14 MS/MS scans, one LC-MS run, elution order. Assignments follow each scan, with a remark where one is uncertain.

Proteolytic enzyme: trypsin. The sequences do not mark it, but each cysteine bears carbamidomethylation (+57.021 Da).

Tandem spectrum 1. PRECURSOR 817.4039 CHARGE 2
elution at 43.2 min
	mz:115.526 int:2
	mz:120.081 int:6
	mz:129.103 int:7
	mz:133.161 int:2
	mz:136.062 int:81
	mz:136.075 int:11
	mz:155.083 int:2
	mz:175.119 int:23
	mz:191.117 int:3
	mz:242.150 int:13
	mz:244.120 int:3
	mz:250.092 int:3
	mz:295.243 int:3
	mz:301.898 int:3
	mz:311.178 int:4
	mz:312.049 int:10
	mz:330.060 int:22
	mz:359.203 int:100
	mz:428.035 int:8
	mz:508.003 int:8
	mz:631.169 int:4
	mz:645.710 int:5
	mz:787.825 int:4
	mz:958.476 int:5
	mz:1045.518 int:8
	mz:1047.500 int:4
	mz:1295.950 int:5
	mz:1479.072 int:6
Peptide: LQTM(ox)VSHFSIDPSR 0.90
Explained peaks:
120.08,imm(F)
175.12,y1
242.15,b2
359.20,y3
958.48,y8
1045.52,y9
1047.50,b9

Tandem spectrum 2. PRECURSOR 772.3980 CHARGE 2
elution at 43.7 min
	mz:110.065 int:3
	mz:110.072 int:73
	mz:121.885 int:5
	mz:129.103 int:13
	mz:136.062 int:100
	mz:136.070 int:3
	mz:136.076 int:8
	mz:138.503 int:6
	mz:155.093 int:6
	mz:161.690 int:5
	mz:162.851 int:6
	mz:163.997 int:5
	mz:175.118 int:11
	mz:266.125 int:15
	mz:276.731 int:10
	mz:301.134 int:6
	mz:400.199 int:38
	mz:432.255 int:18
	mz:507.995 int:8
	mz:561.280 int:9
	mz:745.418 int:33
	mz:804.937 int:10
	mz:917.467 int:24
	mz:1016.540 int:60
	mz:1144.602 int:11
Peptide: VYHQVGDLAEGLSR 0.90
Explained peaks:
110.07,imm(H)
136.08,imm(Y)
175.12,y1
266.13,HQ internal
400.20,b3
432.26,y4
745.42,y7
917.47,y9
1016.54,y10
1144.60,y11

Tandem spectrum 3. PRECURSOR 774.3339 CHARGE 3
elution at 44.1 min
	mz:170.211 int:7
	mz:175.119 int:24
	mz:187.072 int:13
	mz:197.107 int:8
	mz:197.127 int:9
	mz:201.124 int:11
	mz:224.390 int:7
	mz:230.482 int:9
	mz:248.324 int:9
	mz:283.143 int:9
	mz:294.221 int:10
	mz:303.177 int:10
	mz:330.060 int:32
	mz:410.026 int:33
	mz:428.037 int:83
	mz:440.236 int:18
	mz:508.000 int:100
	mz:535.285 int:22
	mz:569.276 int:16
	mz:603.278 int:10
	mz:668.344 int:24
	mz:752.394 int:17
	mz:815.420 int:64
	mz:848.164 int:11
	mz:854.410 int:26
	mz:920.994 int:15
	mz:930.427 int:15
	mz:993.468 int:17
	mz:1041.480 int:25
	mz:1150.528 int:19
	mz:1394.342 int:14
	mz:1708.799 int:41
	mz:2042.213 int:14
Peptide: DAASVHGESGMEGYDFVEHQR 0.90
Explained peaks:
175.12,y1
187.07,b2
303.18,y2
440.24,y3
569.28,y4
668.34,y5
815.42,y6
930.43,y7
1150.53,y9

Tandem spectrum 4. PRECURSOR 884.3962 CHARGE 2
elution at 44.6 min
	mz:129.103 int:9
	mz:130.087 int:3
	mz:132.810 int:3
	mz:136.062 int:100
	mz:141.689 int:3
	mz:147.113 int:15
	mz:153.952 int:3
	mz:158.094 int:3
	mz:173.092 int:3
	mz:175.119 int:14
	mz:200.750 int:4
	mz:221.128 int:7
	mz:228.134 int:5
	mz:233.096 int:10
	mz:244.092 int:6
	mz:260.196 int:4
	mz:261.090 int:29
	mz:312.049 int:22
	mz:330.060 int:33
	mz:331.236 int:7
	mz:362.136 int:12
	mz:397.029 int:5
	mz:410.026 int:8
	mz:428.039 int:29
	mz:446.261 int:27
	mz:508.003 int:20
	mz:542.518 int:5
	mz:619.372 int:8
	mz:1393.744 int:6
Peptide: METFNNENDQVDALK 0.90
Explained peaks:
129.10,y1-18
130.09,y1-17
147.11,y1
233.10,a2
260.20,y2
261.09,b2
331.24,y3
362.14,b3
446.26,y4

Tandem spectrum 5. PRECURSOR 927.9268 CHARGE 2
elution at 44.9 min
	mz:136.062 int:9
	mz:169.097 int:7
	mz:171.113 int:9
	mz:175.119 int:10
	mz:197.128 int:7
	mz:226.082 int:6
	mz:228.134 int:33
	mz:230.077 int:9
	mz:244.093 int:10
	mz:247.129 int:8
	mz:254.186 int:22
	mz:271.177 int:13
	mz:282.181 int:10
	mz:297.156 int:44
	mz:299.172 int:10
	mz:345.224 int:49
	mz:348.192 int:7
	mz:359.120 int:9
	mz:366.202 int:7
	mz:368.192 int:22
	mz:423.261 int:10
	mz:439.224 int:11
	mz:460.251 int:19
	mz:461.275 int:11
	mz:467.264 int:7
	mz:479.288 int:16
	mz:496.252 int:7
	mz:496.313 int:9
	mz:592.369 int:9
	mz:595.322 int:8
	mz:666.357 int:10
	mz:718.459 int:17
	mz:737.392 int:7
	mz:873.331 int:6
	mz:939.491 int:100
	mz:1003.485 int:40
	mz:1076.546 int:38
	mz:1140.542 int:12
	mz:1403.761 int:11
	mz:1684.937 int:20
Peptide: VAGAPAQAAGNNDLDNELD 0.90
Explained peaks:
171.11,b2
228.13,b3
247.13,y2
271.18,a4
299.17,b4
467.26,b6
595.32,b7
666.36,b8
737.39,b9

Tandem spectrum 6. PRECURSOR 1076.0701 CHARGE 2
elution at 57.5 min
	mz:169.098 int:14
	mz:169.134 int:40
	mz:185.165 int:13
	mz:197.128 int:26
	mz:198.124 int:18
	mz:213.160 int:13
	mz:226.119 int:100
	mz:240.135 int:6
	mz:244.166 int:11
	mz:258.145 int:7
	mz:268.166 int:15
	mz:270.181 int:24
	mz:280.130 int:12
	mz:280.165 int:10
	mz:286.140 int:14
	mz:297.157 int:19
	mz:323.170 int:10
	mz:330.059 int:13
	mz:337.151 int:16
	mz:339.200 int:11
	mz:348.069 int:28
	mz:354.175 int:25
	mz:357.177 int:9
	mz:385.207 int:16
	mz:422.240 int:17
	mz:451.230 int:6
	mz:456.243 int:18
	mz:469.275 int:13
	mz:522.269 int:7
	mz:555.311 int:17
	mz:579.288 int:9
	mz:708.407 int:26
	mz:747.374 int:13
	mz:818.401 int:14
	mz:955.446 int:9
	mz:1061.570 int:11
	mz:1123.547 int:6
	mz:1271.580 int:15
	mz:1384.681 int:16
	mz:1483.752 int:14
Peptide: IVGIDAVVLSTQHAEDIDQK 0.90
Explained peaks:
185.17,a2
213.16,b2
258.15,y2-17
270.18,b3
818.40,y7
955.45,y8
1271.58,y11
1384.68,y12
1483.75,y13

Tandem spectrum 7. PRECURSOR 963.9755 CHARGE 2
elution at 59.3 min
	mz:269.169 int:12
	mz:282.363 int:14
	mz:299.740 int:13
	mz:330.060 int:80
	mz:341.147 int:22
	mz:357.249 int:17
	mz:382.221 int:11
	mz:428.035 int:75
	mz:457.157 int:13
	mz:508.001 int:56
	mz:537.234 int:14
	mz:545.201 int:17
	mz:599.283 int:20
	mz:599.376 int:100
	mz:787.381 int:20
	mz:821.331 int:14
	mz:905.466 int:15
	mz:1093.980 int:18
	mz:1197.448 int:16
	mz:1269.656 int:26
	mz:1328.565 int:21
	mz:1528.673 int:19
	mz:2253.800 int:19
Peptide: EYDHINDVNDLPELLK 0.60; other 0.40
Explained peaks:
545.20,b4
599.38,y5
1269.66,y11
1328.57,b11

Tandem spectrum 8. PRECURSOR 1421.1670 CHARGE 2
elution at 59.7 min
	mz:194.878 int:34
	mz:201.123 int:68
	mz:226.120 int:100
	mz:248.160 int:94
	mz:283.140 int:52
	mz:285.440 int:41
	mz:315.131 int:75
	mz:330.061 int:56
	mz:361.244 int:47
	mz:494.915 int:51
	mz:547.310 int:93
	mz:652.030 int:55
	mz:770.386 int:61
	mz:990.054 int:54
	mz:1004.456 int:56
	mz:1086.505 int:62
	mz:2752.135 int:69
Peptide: AAGDKPENGVFWESAGEGEYTVADITK 0.60; other 0.40
Explained peaks:
248.16,y2
315.13,b4
361.24,y3
547.31,y5
1086.51,b11

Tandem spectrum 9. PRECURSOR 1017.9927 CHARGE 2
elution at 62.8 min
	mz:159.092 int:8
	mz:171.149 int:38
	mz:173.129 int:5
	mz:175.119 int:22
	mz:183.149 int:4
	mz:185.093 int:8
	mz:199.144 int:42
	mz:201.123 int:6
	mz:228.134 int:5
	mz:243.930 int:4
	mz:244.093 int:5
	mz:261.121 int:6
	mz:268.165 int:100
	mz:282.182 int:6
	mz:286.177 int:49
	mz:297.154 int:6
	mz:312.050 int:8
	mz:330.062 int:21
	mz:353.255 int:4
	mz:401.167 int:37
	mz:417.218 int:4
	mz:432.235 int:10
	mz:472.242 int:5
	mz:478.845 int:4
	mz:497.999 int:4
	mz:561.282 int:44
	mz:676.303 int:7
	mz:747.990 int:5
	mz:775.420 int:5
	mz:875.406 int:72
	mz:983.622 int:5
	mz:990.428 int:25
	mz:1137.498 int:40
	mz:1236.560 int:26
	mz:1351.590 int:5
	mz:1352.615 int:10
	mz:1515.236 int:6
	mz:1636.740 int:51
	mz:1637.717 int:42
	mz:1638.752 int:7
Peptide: VVSLPSTDVFDAQDEAWR 0.99
Explained peaks:
159.09,imm(W)
171.15,a2
173.13,SL-28 internal
175.12,y1
185.09,PS internal
199.14,b2
201.12,SL internal
244.09,QD internal
268.17,b3-18
286.18,b3
401.17,PSTD internal
432.24,y3
561.28,y4
676.30,y5
875.41,y7
990.43,y8
1137.50,y9
1236.56,y10
1351.59,y11
1636.74,y14

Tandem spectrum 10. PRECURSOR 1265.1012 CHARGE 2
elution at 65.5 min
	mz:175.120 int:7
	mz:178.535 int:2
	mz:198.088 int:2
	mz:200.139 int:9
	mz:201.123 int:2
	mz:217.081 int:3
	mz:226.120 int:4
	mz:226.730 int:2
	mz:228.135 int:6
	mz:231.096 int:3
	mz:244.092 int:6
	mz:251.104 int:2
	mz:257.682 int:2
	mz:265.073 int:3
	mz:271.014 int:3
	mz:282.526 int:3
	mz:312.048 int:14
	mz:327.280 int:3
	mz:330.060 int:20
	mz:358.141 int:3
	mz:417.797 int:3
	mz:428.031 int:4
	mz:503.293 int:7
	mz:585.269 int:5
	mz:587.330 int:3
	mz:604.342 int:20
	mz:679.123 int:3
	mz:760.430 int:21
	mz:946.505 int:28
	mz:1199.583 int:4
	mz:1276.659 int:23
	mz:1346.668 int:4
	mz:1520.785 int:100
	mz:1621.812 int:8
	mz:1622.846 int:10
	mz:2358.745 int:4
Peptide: NISEGDYETPFSSGVWGVTGTAVR 0.90
Explained peaks:
175.12,y1
200.14,a2
201.12,IS internal
217.08,SE internal
228.14,b2
231.10,ET internal
503.29,y5
604.34,y6
760.43,y8
946.51,y9
1199.58,y23-17^2
1276.66,y13
1520.79,y15
1621.81,y16

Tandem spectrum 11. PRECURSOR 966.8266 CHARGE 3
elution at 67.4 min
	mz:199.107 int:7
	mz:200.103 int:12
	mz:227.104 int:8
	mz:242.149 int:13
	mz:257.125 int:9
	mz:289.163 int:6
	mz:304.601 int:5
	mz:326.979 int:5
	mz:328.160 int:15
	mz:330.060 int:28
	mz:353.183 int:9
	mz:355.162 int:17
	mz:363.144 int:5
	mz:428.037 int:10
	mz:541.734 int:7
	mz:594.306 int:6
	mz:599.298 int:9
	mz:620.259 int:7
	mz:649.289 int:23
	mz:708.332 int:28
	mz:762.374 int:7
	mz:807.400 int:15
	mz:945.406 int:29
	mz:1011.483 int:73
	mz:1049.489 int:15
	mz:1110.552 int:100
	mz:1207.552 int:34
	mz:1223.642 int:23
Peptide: VLDHQDVFGVLLQQVGTTGEIHDYSK 0.90
Explained peaks:
199.11,y3^2
242.15,LQ internal
257.13,QQ internal
649.29,y5
708.33,b6
762.37,y6
807.40,b7
1011.48,b9
1049.49,y9
1110.55,b10
1207.55,y11
1223.64,b11

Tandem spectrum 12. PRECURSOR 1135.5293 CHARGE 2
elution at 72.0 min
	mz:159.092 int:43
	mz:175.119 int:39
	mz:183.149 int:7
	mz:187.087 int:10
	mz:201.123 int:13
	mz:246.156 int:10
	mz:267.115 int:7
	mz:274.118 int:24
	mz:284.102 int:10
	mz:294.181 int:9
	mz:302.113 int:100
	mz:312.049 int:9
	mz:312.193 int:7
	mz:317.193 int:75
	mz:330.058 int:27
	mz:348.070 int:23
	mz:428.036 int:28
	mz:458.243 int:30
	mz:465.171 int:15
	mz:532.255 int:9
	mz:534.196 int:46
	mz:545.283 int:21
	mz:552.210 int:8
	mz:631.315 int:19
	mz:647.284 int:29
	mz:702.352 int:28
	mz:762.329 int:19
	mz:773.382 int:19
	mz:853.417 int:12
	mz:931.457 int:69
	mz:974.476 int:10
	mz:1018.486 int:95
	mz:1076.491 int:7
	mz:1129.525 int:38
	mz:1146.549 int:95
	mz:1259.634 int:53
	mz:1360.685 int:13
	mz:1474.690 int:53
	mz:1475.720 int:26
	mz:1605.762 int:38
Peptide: DWYSLMNTIQSGTAAQADAAR 0.99
Explained peaks:
159.09,imm(W)
175.12,y1
201.12,SL internal
246.16,y2
274.12,a2
284.10,b2-18
302.11,b2
317.19,y3
465.17,b3
534.20,b4-18
552.21,b4
631.32,y6
647.28,b5-18
702.35,y7
773.38,y8
931.46,y10
1018.49,y11
1129.53,y12-17
1146.55,y12
1259.63,y13
1360.69,y14
1605.76,y16

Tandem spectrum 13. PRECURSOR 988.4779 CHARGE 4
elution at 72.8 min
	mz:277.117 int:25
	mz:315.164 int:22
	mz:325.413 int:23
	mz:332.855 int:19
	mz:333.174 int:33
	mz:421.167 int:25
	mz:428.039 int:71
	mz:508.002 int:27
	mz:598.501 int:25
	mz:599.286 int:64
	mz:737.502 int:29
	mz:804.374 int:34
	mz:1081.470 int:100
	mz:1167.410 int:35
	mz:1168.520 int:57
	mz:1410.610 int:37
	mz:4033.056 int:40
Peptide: IGSFEAALLAYVDRDHAPLMQEINQSGGYNDEIEGK 0.60; other 0.40
Explained peaks:
277.12,FE internal
315.16,y3-18
333.17,y3
599.29,PLMQE internal
804.37,y7
1081.47,y10
1168.52,y11
1410.61,y13

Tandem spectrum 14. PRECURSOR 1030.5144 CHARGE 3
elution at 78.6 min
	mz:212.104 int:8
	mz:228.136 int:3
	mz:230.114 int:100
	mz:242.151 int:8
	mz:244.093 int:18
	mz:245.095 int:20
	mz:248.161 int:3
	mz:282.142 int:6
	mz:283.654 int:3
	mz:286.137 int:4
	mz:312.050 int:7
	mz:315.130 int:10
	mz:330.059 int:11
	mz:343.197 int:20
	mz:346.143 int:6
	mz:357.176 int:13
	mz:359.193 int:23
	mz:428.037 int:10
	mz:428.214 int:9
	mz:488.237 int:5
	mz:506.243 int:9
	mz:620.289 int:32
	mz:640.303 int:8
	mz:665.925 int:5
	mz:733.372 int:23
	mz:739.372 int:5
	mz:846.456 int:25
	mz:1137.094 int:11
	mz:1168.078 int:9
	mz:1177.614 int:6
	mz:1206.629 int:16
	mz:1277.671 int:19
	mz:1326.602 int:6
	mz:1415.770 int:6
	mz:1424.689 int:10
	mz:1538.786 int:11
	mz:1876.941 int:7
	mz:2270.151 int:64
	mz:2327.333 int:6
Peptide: TQLQDAVPM(ox)TLGQEFHAFNVLLNEETK 0.90
Explained peaks:
212.10,b2-18
228.14,LN internal
230.11,b2
242.15,QL internal
244.09,QD internal
245.10,PM(ox) internal
248.16,y2
286.14,DAV internal
315.13,QDA internal
343.20,b3
346.14,PM(ox)T internal
357.18,LQD internal
359.19,y3-18
428.21,LQDA internal
488.24,y4-18
506.24,y4
620.29,y5
733.37,y6
846.46,y7
1206.63,y10
1277.67,y11
2270.15,y20-64